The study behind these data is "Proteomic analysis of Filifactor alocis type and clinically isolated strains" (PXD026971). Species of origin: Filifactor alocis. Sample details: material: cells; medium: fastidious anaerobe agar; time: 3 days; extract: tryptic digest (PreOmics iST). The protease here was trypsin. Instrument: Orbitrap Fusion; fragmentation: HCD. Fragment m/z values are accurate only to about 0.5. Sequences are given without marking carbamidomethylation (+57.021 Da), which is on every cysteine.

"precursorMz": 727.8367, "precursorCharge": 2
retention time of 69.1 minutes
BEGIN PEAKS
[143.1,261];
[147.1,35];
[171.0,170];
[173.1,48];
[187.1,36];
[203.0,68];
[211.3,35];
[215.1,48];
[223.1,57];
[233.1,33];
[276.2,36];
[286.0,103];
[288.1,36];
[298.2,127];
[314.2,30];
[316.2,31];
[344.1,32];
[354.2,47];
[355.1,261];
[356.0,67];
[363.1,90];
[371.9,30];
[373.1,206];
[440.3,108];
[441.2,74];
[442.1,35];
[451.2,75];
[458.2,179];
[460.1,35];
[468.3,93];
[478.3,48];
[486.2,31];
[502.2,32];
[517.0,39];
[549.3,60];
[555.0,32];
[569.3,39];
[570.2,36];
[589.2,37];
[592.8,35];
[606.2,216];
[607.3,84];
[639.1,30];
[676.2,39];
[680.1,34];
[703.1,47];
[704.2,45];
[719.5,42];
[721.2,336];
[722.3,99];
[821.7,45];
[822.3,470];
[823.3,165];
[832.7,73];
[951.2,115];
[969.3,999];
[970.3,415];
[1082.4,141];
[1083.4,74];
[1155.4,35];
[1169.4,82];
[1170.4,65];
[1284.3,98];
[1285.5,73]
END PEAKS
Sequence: GIDSIFTDGADSEK (99%)
Intensity explained: 76% | Backbone bonds with an ion: 10 of 13 | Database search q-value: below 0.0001 | Protein: Uncharacterized protein (HMPREF0389_01637, D6GU47) | Protein positions: 118-131 | Measured neutral mass: 1453.659 Da | Order taken from the database: G1-I2, G9-A10, S12-E13
Assignments:
BEGIN PEAKS
[143.1,261] <a2+>;
[147.1,35] <y1+>;
[171.0,170] <b2+>;
[173.1,48] <unknown>;
[187.1,36] <unknown>;
[203.0,68] <unknown>;
[211.3,35] <unknown>;
[215.1,48] <unknown>;
[223.1,57] <unknown>;
[233.1,33] <unknown>;
[276.2,36] <unknown>;
[286.0,103] <b3+>;
[288.1,36] <unknown>;
[298.2,127] <unknown>;
[314.2,30] <unknown>;
[316.2,31] <unknown>;
[344.1,32] <unknown>;
[354.2,47] <unknown>;
[355.1,261] <b4-H2O+>;
[356.0,67] <b4-H2O+ isotope>;
[363.1,90] <y3+>;
[371.9,30] <unknown>;
[373.1,206] <b4+>;
[440.3,108] <unknown>;
[441.2,74] <unknown>;
[442.1,35] <unknown>;
[451.2,75] <unknown>;
[458.2,179] <a5+>;
[460.1,35] <y4-H2O+>;
[468.3,93] <b5-H2O+>;
[478.3,48] <y4+>;
[486.2,31] <b5+>;
[502.2,32] <unknown>;
[517.0,39] <unknown>;
[549.3,60] <unknown>;
[555.0,32] <unknown>;
[569.3,39] <unknown>;
[570.2,36] <unknown>;
[589.2,37] <y6-NH3+>;
[592.8,35] <unknown>;
[606.2,216] <y6+>;
[607.3,84] <y6+ isotope>;
[639.1,30] <unknown>;
[676.2,39] <unknown>;
[680.1,34] <unknown>;
[703.1,47] <y7-H2O+>;
[704.2,45] <unknown>;
[719.5,42] <unknown>;
[721.2,336] <y7+>;
[722.3,99] <y7+ isotope>;
[821.7,45] <unknown>;
[822.3,470] <y8+>;
[823.3,165] <y8+ isotope>;
[832.7,73] <unknown>;
[951.2,115] <y9-H2O+>;
[969.3,999] <y9+>;
[970.3,415] <y9+ isotope>;
[1082.4,141] <y10+>;
[1083.4,74] <y10+ isotope>;
[1155.4,35] <unknown>;
[1169.4,82] <y11+>;
[1170.4,65] <y11+ isotope>;
[1284.3,98] <y12+>;
[1285.5,73] <y12+ isotope>
END PEAKS